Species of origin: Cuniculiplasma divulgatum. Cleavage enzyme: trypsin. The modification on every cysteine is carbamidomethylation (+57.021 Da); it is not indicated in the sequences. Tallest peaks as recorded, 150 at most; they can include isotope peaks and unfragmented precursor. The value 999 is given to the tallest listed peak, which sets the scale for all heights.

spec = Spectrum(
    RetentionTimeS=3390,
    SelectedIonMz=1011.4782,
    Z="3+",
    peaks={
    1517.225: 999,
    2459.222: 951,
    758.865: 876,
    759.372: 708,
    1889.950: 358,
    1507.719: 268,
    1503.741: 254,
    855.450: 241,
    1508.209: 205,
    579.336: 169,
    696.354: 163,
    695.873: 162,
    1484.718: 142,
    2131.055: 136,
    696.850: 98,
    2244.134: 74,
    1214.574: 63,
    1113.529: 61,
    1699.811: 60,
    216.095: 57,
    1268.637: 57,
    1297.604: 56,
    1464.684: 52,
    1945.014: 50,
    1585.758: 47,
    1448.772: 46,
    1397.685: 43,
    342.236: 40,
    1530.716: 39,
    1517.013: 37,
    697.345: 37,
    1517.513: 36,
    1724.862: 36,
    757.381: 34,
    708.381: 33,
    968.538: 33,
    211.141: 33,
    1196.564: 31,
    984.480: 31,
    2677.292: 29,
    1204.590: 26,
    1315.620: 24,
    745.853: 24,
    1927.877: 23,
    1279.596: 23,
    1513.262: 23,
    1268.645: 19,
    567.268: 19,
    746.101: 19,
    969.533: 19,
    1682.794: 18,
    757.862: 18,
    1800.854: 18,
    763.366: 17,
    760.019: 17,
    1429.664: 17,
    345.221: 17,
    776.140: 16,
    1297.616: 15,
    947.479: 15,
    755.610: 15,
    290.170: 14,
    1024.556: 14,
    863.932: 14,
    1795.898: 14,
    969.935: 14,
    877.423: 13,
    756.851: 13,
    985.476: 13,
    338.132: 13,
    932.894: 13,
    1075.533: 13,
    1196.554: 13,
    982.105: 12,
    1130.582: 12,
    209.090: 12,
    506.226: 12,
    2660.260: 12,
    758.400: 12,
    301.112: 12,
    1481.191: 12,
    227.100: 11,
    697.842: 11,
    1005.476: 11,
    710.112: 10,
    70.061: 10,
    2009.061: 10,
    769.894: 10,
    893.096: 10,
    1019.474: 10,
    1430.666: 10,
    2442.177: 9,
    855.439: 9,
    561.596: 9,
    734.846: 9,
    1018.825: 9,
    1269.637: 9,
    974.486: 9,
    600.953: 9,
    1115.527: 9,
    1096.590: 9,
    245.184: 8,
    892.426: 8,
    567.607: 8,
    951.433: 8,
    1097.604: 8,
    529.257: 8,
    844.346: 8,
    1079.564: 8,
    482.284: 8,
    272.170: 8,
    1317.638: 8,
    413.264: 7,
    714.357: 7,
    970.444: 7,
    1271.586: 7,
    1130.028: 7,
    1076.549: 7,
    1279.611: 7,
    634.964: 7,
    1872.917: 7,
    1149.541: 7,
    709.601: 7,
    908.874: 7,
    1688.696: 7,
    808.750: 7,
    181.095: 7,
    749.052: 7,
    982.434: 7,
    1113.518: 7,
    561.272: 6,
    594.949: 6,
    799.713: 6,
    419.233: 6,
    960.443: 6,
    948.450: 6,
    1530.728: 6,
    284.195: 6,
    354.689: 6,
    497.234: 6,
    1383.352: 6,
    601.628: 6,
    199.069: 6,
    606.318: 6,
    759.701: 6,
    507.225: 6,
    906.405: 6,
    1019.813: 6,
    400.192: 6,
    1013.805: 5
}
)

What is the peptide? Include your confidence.
1) EPEPALHVEETTNTSEGDQIFEPHGLR	99%

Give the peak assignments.
345.221 = y3 +GLR; 482.284 = y4 +H; 579.336 = y5 +P; 290.170 = y5^2; 708.381 = y6 +E; 354.689 = y6^2; 855.450 = y7 +F; 968.538 = y8 +I; 1096.590 = y9 +Q; 606.318 = y10^2 +D; 1268.637 = y11 +G; 1397.685 = y12 +E; 1484.718 = y13 +S; 1585.758 = y14 +T; 1699.811 = y15 +N; 1800.854 = y16 +T; 1130.028 = y20^2; 2677.292 = y24; 893.096 = y24^3; 227.100 = b2 +EP; 1429.664 = b26^2; 1079.564 = y9-17; 1682.794 = y15-17; 892.426 = y16-17^2; 2660.260 = y24-17; 209.090 = b2-18; 338.132 = b3-18; 506.226 = b5-18; 855.439 = b8-18; 984.480 = b9-18; 1113.529 = b10-18; 1214.574 = b11-18; 1315.620 = b12-18; 1530.716 = b14-18; 1005.476 = precursor-18^3; 507.225 = b5-18 isotope; 969.533 = y8 isotope; 985.476 = b9-18 isotope; 1269.637 = y11 isotope